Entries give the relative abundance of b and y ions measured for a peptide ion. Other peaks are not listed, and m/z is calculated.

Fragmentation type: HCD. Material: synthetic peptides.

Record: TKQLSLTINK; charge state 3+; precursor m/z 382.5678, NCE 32
147.113 22 y1
230.150 18 b2
238.147 3 y4 2+
261.156 100 y2
279.666 4 b5 2+
358.208 23 b3
374.240 30 y3
471.293 9 b4
475.287 55 y4
558.325 13 b5
588.372 14 y5
671.409 2 b6
675.404 4 y6

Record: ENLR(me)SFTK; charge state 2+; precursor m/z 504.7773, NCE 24
147.113 56 y1
244.093 10 b2
248.160 35 y2
383.235 2 y6 2+
431.725 4 b7 2+
440.256 46 y7 2+
482.261 13 y4
527.294 7 b4
614.326 2 b5
652.378 8 y5
761.394 46 b6
765.462 13 y6
862.442 100 b7

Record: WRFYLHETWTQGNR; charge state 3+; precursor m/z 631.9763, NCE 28
175.119 7 y1
346.183 13 y3
452.235 80 b6 2+
474.242 27 y4
516.756 100 b7 2+
564.763 20 y9 2+
567.280 67 b8 2+
575.290 73 y5
653.319 7 b4
660.320 13 b9 2+
761.369 67 y6
766.404 67 b5
862.417 87 y7
903.462 20 b6
991.459 47 y8

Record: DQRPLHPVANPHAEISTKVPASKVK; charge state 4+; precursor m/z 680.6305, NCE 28
147.113 15 y1
246.181 11 y2
315.203 23 y6 2+
374.198 34 b6 2+
400.194 6 b3
422.725 4 b7 2+
454.906 6 b12 3+
461.308 6 y4
472.259 19 b8 2+
478.585 9 b13 3+
507.778 11 b9 2+
521.599 36 b14 3+
522.824 6 y10 2+
531.310 6 y15 3+
559.294 17 b15 3+
564.799 21 b10 2+
579.366 4 y11 2+
588.304 13 b16 3+
593.004 4 y17 3+
610.331 13 b5
613.325 8 b11 2+
629.398 100 y6
658.377 87 y19 3+
664.685 34 b18 3+
679.406 8 y13 2+
681.855 9 b12 2+
697.708 60 b19 3+
717.373 6 b13 2+
728.466 21 y7
747.390 66 b6
747.936 11 y14 2+
781.895 13 b14 2+
796.462 23 y15 2+
825.447 8 b23 3+
838.437 9 b15 2+
853.483 11 y16 2+
856.561 6 y8
858.470 15 b24 3+
881.953 9 b16 2+
889.002 32 y17 2+
932.477 9 b17 2+
938.536 6 y18 2+
957.609 6 y9
987.063 25 y19 2+
996.524 9 b18 2+
1044.641 9 y10
1046.058 8 b19 2+
1128.591 6 b10

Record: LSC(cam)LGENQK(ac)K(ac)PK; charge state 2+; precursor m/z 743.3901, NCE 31
147.113 5 y1
201.123 6 b2
244.166 49 y2
361.154 24 b3
414.271 26 y3
474.238 2 b4
506.775 1 y8 2+
531.260 2 b5
563.317 5 y9 2+
584.377 17 y4
643.332 6 y10 2+
660.302 2 b6
686.848 2 y11 2+
712.435 10 y5
826.478 30 y6
902.404 2 b8
955.521 17 y7
1012.542 100 y8
1072.509 2 b9
1125.626 31 y9
1242.615 2 b10
1285.657 7 y10
1372.689 3 y11